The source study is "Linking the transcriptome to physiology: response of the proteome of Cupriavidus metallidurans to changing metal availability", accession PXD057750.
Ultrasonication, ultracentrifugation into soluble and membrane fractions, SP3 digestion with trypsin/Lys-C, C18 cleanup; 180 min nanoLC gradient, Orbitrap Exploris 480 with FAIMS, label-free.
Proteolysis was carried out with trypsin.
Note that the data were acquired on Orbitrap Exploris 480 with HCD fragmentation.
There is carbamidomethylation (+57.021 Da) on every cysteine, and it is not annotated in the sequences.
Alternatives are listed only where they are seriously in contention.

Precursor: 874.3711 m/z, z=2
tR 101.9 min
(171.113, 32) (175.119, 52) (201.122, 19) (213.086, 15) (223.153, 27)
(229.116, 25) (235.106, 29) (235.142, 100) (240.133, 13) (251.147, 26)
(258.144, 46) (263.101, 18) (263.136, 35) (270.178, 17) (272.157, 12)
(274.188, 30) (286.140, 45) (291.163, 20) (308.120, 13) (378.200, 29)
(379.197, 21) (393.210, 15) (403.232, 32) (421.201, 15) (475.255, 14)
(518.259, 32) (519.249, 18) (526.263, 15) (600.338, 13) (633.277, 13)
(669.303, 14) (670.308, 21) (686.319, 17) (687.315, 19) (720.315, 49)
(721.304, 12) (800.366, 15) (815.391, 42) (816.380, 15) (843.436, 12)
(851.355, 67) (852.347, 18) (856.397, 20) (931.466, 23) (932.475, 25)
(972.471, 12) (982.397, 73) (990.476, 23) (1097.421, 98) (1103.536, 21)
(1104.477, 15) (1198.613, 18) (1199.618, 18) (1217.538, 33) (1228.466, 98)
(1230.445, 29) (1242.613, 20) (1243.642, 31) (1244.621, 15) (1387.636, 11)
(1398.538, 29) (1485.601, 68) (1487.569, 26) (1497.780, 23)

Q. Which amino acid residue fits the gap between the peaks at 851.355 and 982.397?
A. Delta = 131.042; match: methionine (M) (residue mass 131.040).

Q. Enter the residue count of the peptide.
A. 15 residues in total.

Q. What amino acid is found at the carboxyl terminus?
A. Arginine [R].

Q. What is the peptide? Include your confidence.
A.
- VYSGLMDMMSDDEVR (confident)

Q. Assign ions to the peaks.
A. {"175.12": "y1", "274.19": "y2", "403.23": "y3", "518.26": "y4", "633.28": "y5", "720.32": "y6", "851.36": "y7", "982.40": "y8", "1097.42": "y9", "1228.47": "y10", "1485.60": "y13", "263.14": "b2", "235.14": "a2", "171.11": "internal-GL", "201.12": "internal-EV-CO", "229.12": "internal-EV", "240.13": "internal-SGL-H2O", "258.14": "internal-SGL"}

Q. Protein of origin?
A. Peptidase M48, Ste24p (yggG, Q1LJF4), residues 110 to 124.

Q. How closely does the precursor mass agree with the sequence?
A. Calc. m/z 874.3704, error +0.8 ppm.

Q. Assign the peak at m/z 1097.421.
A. The ion at m/z 1097.421 is y9, corresponding to the last 9 residues (DMMSDDEVR), charge 1+.